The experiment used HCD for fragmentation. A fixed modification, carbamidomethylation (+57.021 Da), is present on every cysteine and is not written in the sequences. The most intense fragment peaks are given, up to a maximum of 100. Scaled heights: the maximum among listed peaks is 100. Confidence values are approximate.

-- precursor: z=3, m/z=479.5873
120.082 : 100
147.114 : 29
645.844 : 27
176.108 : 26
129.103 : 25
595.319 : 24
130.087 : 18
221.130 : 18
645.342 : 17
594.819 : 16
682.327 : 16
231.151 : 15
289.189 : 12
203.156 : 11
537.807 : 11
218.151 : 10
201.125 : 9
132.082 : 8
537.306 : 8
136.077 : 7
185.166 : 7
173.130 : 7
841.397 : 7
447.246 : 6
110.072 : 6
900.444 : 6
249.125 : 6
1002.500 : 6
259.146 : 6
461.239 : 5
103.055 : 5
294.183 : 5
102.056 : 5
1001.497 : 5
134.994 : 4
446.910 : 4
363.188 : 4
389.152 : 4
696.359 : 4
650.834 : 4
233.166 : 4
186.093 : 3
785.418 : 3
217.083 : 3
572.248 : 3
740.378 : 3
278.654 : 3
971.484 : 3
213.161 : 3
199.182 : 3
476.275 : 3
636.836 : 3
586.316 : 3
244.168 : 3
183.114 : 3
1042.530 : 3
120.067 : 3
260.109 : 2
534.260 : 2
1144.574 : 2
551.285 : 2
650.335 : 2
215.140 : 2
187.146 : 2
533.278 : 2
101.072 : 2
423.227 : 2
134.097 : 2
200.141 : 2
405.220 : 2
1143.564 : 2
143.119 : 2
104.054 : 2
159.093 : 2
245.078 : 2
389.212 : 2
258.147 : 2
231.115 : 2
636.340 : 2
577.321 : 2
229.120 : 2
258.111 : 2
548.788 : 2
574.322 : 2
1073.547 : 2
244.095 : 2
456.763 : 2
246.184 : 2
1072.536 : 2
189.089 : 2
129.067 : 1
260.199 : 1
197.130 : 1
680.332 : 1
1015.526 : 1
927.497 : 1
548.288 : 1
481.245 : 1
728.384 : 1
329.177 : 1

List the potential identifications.
* FTDTERLIGDAAK | 99%

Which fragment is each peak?
F immonium 120.082, y1 147.114, y1-H2O 129.103, y11 2+ isotope 595.319, y1-NH3 130.087, a2 221.130, y12 2+ 645.342, y11 2+ 594.819, y3 289.189, y10 2+ isotope 537.807, y2 218.151, y2-NH3 201.125, y10 2+ 537.306, b2 249.125, y5 461.239, E immonium 102.056, internal-TD 217.083, y12-H2O 2+ isotope 636.836, y2-H2O 200.141, b2-H2O 231.115, y12-H2O 2+ 636.340, internal-DAA 258.111, y6 574.322, internal-GDA 244.095, internal-TD-CO 189.089, b9-H2O 1015.526